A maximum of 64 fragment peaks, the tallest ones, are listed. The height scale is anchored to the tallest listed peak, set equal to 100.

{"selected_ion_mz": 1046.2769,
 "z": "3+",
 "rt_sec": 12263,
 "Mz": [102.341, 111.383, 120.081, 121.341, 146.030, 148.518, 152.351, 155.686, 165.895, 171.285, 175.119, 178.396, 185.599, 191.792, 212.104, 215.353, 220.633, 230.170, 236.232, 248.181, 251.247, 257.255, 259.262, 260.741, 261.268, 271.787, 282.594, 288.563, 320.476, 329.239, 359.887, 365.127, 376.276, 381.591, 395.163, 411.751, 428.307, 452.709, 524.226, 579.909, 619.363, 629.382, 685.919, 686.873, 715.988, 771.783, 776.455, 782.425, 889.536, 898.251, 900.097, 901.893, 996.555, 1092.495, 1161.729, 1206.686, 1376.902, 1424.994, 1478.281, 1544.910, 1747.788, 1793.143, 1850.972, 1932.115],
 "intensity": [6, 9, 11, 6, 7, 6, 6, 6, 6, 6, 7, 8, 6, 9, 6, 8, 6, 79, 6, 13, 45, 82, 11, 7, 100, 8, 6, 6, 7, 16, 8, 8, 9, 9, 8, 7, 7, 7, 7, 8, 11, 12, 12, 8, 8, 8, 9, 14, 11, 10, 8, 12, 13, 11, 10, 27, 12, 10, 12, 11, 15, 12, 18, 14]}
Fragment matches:
376.276: y1+
619.363: y4+
782.425: y5+
996.555: y7+
1206.686: y9+
329.239: b1+
428.307: b2+
629.382: b4+
776.455: b5+
889.536: b6+
120.081: F immonium
230.170: tag ion
Sequences that fit: {"(tmt)-VVSNFILQSLQDK(tmt)PITIYGEGK(tmt)": "90%"}
Mods: a TMT 6/10/11-plex tag on the N-terminus, a TMT 6/10/11-plex tag on K13 and a TMT 6/10/11-plex tag on K22
Error: -2.0 ppm
Measured neutral mass: 3135.809 Da

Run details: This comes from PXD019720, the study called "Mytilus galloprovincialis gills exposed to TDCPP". The sample was sourced from Mytilus galloprovincialis. Sample conditions: run type: fraction series; material: gills; mixed conditions: control, solvent control (acetone) and TDCPP 10 µg/L at 7 and 28 days; extract: high pH reversed-phase peptide fraction; fraction: fraction 8. Proteins were digested with trypsin. Spectra from LTQ Orbitrap Elite.